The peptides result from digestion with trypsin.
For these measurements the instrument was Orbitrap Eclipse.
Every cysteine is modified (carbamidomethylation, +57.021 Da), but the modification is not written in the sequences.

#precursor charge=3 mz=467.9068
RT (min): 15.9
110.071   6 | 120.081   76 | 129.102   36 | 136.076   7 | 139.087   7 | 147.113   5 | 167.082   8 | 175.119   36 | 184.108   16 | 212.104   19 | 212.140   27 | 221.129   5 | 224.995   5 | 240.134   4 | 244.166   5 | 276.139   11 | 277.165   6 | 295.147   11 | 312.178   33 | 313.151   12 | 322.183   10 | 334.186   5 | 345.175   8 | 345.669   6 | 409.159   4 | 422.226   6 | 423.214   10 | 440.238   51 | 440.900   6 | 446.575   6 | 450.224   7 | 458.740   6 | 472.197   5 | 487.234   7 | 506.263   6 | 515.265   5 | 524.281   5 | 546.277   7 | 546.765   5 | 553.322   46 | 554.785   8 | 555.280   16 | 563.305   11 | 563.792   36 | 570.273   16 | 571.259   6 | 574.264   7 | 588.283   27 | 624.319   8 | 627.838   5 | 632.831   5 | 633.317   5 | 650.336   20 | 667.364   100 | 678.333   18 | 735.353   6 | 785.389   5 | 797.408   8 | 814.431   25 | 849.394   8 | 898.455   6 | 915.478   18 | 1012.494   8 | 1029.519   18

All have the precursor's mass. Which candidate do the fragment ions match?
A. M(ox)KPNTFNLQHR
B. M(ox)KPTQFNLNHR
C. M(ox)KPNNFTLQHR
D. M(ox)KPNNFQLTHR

Result: A, M(ox)KPNTFNLQHR. Match counts for b and y ions: 18 for A, 7 for B, 13 for C and 9 for D.

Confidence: 99%
Fragment annotation: 110.071 [immonium H], 120.081 [immonium F], 175.119 [y1], 184.108 [internal-PN-CO], 212.104 [internal-PN], 212.140 [b2-CH4SO], 276.139 [b2], 277.165 [y4 2+], 312.178 [y2], 313.151 [internal-PNT], 334.186 [y5 2+], 422.226 [y3-H2O], 423.214 [y3-NH3], 440.238 [y3], 446.575 [p-CH4SO 3+], 487.234 [b4], 506.263 [y8-H2O 2+], 515.265 [y8 2+], 524.281 [b5-CH4SO], 553.322 [y4], 554.785 [y9-H2O 2+], 555.280 [y9-NH3 2+], 563.792 [y9 2+], 570.273 [b5-H2O], 571.259 [b5-NH3], 574.264 [internal-PNTFN], 588.283 [b5], 627.838 [y10 2+], 650.336 [y5-NH3], 667.364 [y5], 735.353 [b6], 797.408 [y6-NH3], 814.431 [y6], 849.394 [b7], 898.455 [y7-NH3], 915.478 [y7], 1012.494 [y8-NH3], 1029.519 [y8]